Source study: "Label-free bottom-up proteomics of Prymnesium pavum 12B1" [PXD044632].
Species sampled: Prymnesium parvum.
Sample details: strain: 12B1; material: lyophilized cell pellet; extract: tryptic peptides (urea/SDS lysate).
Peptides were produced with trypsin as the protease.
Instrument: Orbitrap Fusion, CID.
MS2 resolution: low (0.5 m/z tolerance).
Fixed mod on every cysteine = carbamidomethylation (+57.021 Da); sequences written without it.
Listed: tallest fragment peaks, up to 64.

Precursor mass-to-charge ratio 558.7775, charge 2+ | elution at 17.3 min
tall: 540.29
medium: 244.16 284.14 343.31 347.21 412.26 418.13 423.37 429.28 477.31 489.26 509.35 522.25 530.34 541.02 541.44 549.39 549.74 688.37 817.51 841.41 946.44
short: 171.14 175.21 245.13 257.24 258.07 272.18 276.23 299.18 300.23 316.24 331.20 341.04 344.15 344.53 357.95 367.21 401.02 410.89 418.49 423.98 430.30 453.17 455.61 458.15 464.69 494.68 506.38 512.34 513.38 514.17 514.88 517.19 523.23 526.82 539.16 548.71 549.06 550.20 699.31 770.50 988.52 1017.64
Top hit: VAEEQAAAAEK (0.99)
Mods: none
Molecular formula: C46H77N13O19
Share of listed intensity explained: 44%
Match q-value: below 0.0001
From protein: Suppressor of forked domain-containing protein (AB1Y20_011945, A0AB34IND0)
Species: Prymnesium parvum
Neutral mass: 1115.540 Da
Peak labels: 276.23 [y2], 347.21 [y3], 418.13 [y4], 489.26 [y5], 688.37 [y7], 817.51 [y8], 946.44 [y9], 509.35 [y10 2+], 171.14 [b2], 300.23 [b3], 429.28 [b4], 699.31 [b7], 770.50 [b8], 841.41 [b9], 464.69 [y9-H2O 2+], 539.16 [b5-H2O], 540.29 [b5-NH3], 272.18 [a3], 549.74 [precursor-H2O 2+]